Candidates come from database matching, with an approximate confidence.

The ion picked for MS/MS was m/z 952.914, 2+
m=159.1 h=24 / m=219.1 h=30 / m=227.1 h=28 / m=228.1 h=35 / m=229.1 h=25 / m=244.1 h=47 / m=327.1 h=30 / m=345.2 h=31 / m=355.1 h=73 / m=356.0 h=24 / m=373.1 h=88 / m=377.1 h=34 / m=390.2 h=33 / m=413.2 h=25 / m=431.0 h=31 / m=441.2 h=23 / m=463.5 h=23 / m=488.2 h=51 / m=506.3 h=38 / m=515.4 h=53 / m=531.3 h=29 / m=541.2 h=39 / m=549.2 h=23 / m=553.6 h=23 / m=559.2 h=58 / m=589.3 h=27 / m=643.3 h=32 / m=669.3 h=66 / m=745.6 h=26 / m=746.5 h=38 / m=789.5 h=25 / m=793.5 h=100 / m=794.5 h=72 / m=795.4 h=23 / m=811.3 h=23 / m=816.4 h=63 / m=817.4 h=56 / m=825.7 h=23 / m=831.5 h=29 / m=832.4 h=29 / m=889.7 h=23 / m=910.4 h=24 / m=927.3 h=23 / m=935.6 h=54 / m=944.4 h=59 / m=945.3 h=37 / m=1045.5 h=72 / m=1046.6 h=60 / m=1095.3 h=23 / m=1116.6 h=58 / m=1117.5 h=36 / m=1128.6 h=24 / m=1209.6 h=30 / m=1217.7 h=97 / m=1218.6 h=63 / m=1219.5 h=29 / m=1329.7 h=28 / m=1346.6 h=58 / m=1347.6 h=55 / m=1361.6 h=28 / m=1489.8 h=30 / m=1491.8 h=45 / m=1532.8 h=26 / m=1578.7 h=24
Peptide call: EDQWETATQFYETEK, probability 99%
PTMs: none; Monoisotopic mass: 1903.8112 Da; Matched intensity: 48%; Measured neutral mass: 1903.813 Da; Order not fixed by the main ion series: E1-Q3, T13-K15
Marked peaks:
immonium W	159.1
b2-H2O	227.1
a3	345.2
b3-H2O	355.1
b3	373.1
y3	377.1
y4	506.3
a4	531.3
b4-H2O	541.2
b4	559.2
y5	669.3
b6	789.5
y6	816.4
y7-NH3	927.3
y7	944.4
y7 isotope	945.3
y8	1045.5
y8 isotope	1046.6
y9	1116.6
y9 isotope	1117.5
y10	1217.7
y10 isotope	1218.6
y11	1346.6
y11 isotope	1347.6
y12	1532.8

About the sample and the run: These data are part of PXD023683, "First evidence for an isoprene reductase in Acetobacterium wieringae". Pooled cell aggregates bead-beaten, 30 kDa filter washed, FASP with DTT/iodoacetamide and trypsin; nanoLC C18 30 min gradient, Orbitrap Fusion Lumos positive ESI data-dependent acquisition, label-free. Sample details: organism: enrichment culture (Acetobacterium wieringae and Comamonas sp.); material: cells; medium: H2/bicarbonate minimal medium; treatment: no isoprene; time: 10 days. Proteins were subjected to digestion with trypsin. Mass spectrometer: Orbitrap Fusion Lumos. Fragmentation method: HCD. The fragment scans are low resolution (about ±0.5 m/z).